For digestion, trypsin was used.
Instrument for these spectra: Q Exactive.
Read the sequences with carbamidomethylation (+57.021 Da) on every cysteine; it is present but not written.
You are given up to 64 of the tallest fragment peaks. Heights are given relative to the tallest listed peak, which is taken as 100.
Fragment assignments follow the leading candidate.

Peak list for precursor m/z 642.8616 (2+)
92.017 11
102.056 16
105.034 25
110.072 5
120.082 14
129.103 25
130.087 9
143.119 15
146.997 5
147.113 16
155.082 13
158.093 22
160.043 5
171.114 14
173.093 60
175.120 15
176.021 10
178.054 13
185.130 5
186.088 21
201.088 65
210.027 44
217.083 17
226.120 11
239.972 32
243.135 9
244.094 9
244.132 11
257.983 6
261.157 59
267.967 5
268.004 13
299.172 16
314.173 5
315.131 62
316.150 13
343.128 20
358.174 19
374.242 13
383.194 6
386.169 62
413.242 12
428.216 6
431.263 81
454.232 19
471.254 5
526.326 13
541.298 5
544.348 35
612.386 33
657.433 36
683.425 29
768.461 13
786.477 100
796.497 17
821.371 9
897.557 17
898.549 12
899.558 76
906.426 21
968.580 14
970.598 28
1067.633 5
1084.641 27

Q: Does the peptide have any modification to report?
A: Nope.

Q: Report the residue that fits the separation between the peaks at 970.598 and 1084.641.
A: gap=114.043; residue=asparagine (N); residue mass=114.043

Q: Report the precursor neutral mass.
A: Neutral mass = 2 × (m/z − 1.00728) = 1283.709 Da.

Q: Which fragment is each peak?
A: 786.477 -> y7, 431.263 -> y4, 899.558 -> y8, 201.088 -> b2, 315.131 -> b3, 386.169 -> b4, 173.093 -> a2, 261.157 -> y2, 657.433 -> y6, 544.348 -> y5, 970.598 -> y9, 1084.641 -> y10, 129.103 -> y1-H2O, 158.093 -> int NA-CO, 186.088 -> int NA, 358.174 -> a4, 102.056 -> imm E, 147.113 -> y1, 299.172 -> int NAI, 143.119 -> int IG-CO, 171.114 -> int IG, 768.461 -> y7-H2O, 374.242 -> y3, 413.242 -> int ELIG, 244.132 -> y2-NH3, 130.087 -> y1-NH3, 244.094 -> int EN, 243.135 -> int IE, 428.216 -> int ENAI, 185.130 -> int AI, 314.173 -> int AIE

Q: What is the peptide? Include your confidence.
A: AENAIELIGINK
Confidence: 99%

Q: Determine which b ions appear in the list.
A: b2, b3 and b4.

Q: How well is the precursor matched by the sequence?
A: Theory gives m/z 642.8615; the error is then +0.1 ppm.

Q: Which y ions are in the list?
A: y1, y2, y3, y4, y5, y6, y7, y8, y9 and y10.